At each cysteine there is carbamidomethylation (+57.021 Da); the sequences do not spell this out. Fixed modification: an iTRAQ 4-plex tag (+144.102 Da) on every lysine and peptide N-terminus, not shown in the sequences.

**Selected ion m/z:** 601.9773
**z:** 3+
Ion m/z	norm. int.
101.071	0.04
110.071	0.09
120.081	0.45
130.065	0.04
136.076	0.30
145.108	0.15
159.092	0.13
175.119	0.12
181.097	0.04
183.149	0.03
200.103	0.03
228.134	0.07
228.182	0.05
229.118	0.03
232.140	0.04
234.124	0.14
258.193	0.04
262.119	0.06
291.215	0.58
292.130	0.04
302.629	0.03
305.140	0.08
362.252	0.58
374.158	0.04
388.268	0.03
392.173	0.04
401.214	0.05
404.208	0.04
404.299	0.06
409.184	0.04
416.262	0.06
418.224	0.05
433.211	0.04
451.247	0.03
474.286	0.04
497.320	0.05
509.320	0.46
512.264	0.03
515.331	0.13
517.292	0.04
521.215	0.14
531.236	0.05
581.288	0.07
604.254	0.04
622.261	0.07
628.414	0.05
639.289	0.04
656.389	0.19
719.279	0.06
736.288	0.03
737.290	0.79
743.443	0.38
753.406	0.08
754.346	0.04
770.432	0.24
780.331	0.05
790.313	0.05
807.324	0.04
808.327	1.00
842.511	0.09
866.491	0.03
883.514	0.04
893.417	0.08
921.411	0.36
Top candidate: SCETDALINFFAK (confidence 0.99)
Modifications: only the fixed ones
Molecular formula: C75[13C]6H126N18[15N]2O24S
Precursor error: -0.9 ppm
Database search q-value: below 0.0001
Species: Mus musculus
Order not fixed by the main ion series: none
Explained peaks:
- 291.215: y(1)
- 362.252: y(2)
- 509.320: y(3)
- 656.389: y(4)
- 770.432: y(5)
- 883.514: y(6)
- 232.140: b(1)
- 392.173: b(2)
- 521.215: b(3)
- 622.261: b(4)
- 737.290: b(5)
- 808.327: b(6)
- 921.411: b(7)
- 753.406: y(5)-NH3
- 866.491: y(6)-NH3
- 374.158: b(2)-H2O
- 604.254: b(4)-H2O
- 719.279: b(5)-H2O
- 790.313: b(6)-H2O
- 780.331: a(6)
- 893.417: a(7)
- 228.134: IN internal
- 234.124: NF-CO internal
- 262.119: NF internal
- 409.184: NFF internal
- 120.081: Imm-F
- 145.108: whole tag

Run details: Source species: Mus musculus. Protease used: trypsin. Acquired on Q Exactive.